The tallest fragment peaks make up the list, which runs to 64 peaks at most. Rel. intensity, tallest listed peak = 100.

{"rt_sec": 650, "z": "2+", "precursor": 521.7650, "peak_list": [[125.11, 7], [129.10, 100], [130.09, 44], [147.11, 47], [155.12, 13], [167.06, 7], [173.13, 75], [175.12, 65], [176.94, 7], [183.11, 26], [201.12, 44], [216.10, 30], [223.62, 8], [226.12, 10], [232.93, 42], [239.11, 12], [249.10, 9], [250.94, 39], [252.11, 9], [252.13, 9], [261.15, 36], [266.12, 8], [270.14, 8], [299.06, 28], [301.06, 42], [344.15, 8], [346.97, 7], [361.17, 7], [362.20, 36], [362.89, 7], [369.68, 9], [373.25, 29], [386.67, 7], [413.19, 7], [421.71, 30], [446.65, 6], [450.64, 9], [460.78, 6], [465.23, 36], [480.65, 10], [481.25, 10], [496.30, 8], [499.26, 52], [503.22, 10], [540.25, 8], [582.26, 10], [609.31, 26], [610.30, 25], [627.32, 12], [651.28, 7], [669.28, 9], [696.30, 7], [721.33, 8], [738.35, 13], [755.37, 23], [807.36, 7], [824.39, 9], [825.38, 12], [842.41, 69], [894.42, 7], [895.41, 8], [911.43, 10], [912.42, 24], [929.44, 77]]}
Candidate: LSSQQHTNK (99%)
Calculated mass: 1041.5203 Da
Error: -4.7 ppm
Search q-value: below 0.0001
Protein: Midasin (Mdn1, A2ANY6)
Protein positions: 5081-5089
Ion assignments: y_1-H2O 129.10, y_1-NH3 130.09, y_1 147.11, a_2 173.13, b_2-H2O 183.11, b_2 201.12, SQ internal 216.10, HT internal 239.11, y_2 261.15, QH internal 266.12, b_3-H2O 270.14, SQQ internal 344.15, y_3 362.20, y_6-NH3^2+ 369.68, y_7-NH3^2+ 413.19, y_7^2+ 421.71, y_8^2+ 465.23, y_4-H2O 481.25, y_4 499.26, y_5-H2O 609.31, y_5-NH3 610.30, y_5 627.32, y_6-NH3 738.35, y_6 755.37, y_7-H2O 824.39, y_7-NH3 825.38, y_7 842.41, y_8-H2O 911.43, y_8-NH3 912.42, y_8 929.44

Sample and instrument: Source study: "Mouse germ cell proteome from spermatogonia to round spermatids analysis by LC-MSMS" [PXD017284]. In terms of species, the sample is from Mus musculus. Conditions of this sample: material: male germ cells; fraction: fraction 1. Peptides were generated by digestion with trypsin. Fragmentation: HCD; instrument: Q Exactive HF.